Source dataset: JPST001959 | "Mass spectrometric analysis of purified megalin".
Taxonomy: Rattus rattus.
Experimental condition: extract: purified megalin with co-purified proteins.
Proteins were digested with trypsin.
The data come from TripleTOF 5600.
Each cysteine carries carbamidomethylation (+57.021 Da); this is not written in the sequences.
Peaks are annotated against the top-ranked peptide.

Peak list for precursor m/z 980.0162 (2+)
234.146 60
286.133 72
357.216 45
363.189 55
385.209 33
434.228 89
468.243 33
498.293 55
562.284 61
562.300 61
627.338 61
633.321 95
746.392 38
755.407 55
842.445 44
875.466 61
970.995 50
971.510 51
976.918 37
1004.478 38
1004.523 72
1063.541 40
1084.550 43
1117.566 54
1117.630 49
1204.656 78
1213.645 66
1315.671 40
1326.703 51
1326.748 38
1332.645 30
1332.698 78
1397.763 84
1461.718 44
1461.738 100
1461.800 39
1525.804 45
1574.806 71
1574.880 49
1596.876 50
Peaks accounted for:
y2	234.146
y3	363.189
y4	434.228
y5	562.284
y6	633.321
y7	746.392
y9	1004.478
y10	1117.566
y12	1332.645
y13	1461.718
y14	1574.806
b4	385.209
b5	498.293
b6	627.338
b7	755.407
b10	1084.550
b12	1326.703
b14	1525.804
a4	357.216
parent-H2O^2	970.995
Candidates:
1. VADVLEQSLEELAQAESK, probability 99%
Formula: C83H139N21O33
Monoisotopic mass: 1957.9844 Da
Error: +17.1 ppm
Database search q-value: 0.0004
Precursor neutral mass: 1958.018 Da